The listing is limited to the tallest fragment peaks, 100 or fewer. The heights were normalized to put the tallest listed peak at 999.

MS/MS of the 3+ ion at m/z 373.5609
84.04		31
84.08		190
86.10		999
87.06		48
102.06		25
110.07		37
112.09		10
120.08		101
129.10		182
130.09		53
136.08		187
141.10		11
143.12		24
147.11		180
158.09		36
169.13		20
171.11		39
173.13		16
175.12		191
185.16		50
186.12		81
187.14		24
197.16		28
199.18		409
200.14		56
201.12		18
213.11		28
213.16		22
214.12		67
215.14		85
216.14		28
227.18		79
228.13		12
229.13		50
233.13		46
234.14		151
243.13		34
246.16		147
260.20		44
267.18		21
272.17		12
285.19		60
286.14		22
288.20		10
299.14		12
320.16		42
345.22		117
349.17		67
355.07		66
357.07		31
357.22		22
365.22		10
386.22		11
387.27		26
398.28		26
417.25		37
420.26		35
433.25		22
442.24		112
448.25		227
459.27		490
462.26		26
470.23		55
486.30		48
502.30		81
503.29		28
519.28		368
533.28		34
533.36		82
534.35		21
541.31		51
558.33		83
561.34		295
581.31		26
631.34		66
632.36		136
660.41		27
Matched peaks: 86.10 immonium L/I; 459.27 y4; 561.34 b5; 448.25 b4; 175.12 y1; 84.08 immonium K-NH3; 136.08 immonium Y; 246.16 y2; 345.22 y3; 442.24 y4-NH3; 558.33 y5; 186.12 b2; 214.12 internal VN; 285.19 b3; 541.31 y5-NH3; 185.16 internal IV-CO; 229.13 y2-NH3; 87.06 immonium N; 320.16 internal GVY; 171.11 internal VA; 158.09 y1-NH3; 420.26 a4; 660.41 b6; 143.12 internal VA-CO; 213.16 internal IV; 267.18 b3-H2O; 112.09 immonium R-NH3
Candidate peptides:
1. KGVYIVNVAR [0.99]
Formula: C51H87N15O13 | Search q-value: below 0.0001 | Taxon: Nasonia vitripennis | Observed mass: 1117.661 Da | Residues whose order the peaks leave open: K1-G2

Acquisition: The biological source of the sample is Nasonia vitripennis. Peptides were generated by digestion with trypsin. Measured on Q Exactive HF.